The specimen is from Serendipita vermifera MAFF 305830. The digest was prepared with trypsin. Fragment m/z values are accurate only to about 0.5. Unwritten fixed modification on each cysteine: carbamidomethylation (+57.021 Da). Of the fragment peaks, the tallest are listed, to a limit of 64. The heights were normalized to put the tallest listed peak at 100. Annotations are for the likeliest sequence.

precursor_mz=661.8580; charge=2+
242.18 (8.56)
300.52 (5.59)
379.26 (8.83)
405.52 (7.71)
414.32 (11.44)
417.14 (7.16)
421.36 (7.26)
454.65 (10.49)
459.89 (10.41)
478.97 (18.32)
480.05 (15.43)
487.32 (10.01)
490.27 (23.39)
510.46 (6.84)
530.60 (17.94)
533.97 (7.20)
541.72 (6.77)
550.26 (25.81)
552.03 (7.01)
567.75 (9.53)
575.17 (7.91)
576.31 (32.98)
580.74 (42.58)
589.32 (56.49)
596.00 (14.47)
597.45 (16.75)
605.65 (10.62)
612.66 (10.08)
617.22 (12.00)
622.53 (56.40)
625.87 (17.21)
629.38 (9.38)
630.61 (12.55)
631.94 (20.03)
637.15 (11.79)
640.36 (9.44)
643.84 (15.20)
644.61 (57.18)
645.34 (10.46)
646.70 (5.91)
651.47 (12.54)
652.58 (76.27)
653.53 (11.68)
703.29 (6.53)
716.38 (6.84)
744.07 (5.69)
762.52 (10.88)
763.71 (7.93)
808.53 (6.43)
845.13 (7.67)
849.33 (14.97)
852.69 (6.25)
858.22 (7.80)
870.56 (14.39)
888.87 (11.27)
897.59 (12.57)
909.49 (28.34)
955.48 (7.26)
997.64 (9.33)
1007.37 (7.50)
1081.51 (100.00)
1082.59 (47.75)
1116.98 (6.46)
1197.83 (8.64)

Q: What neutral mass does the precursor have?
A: First m/z − 1.00728, then × 2: 1321.701 Da.

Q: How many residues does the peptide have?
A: 13 residues long.

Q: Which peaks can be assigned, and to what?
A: 478.97 is y5; 550.26 is y6 +A; 762.52 is y8 +VL; 909.49 is y9 +F; 1081.51 is y11 +GD; 242.18 is b2 +LQ; 414.32 is b4 +GD; 645.34 is y7-H2O; 1007.37 is y10-NH3; 652.58 is precursor-H2O++; 1082.59 is y11 iso1

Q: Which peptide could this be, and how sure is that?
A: LQGDFVLASASSK
Certainty: high, 90%

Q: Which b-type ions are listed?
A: b2 and b4.

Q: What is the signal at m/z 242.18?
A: m/z 242.18 is due to b2, that is, the first 2 residues (LQ), charge 1+.

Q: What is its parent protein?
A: Large ribosomal subunit protein uL18 C-terminal eukaryotes domain-containing protein (M408DRAFT_330884, A0A0C3B2X7), residues 69 to 81.

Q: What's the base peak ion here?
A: The ion at m/z 1081.51 is y11, corresponding to the last 11 residues (GDFVLASASSK), charge 1+.